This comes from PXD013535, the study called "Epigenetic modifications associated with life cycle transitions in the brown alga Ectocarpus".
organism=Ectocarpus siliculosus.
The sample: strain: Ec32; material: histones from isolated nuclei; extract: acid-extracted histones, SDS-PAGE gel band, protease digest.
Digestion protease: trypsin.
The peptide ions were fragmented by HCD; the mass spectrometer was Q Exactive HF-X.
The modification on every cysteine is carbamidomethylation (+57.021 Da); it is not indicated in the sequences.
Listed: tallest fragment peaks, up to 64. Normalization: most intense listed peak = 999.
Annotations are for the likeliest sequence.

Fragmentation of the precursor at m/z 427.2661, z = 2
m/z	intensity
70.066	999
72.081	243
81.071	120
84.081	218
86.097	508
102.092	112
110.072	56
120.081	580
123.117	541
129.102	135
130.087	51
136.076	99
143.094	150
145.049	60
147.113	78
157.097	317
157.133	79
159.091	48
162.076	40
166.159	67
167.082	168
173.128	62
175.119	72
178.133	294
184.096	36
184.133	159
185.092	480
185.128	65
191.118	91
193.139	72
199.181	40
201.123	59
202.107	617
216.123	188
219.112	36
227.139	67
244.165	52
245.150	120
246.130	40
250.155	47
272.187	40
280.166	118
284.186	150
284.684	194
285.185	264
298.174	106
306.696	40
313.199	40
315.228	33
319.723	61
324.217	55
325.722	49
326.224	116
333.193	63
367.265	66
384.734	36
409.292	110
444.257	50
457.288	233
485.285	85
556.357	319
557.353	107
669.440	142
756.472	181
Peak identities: 147.113 y1+, 244.165 y2+, 457.288 y4+, 556.357 y5+, 669.440 y6+, 756.472 y7+, 185.092 b2+, 298.174 b3+, 129.102 y1-H2O+, 130.087 y1-NH3+, 227.139 y2-NH3+, 167.082 b2-H2O+, 280.166 b3-H2O+, 157.097 a2+, 173.128 internal SI-CO, 201.123 internal SI, 313.199 internal VGR, 70.066 imm. P, 72.081 imm. V, 84.081 imm. K-NH3, 86.097 imm. L/I
Sequence: PSIVGRPK 0.99
Precursor error: -0.6 ppm
Intensity explained: 46%
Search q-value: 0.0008
Organism: Ectocarpus siliculosus
Residues the ladder does not order: G5-R6